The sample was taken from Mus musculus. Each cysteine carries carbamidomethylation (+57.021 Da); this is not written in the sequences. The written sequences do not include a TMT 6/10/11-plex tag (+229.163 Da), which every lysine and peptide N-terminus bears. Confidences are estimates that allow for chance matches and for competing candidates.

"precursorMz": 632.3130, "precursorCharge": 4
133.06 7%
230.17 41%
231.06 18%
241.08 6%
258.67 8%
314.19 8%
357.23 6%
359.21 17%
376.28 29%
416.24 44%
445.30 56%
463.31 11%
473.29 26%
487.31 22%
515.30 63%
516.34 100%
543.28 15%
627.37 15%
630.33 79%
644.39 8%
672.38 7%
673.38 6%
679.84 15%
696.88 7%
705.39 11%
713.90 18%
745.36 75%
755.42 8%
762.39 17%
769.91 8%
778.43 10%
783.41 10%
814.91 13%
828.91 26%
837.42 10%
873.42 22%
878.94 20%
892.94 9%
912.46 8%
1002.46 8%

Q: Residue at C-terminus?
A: Lysine, i.e. K.

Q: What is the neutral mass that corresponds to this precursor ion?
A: Multiplying (m/z − 1.00728) by 4 gives a neutral mass of 2525.223 Da.

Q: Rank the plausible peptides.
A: EGVDDQESLRPSNQQAS[+79.9663]K
Conf.: high
Other contenders: none in contention

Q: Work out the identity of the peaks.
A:
376.28 y(1)
543.28 y(2)
359.21 b(1)
416.24 b(2)
515.30 b(3)
630.33 b(4)
745.36 b(5)
873.42 b(6)
1002.46 b(7)
679.84 b(10)++
828.91 b(13)++
892.94 b(14)++
445.30 y(2)-H3PO4
516.34 y(3)-H3PO4
258.67 y(3)-H3PO4++
644.39 y(4)-H3PO4
713.90 y(11)-H3PO4++
778.43 y(12)-H3PO4++
487.31 a(3)
231.06 int DD
357.23 int SLR
230.17 intact tag

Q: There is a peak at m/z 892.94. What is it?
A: Ion b(14)++ is the peak at m/z 892.94: the first 14 residues (EGVDDQESLRPSNQ), charge 2+.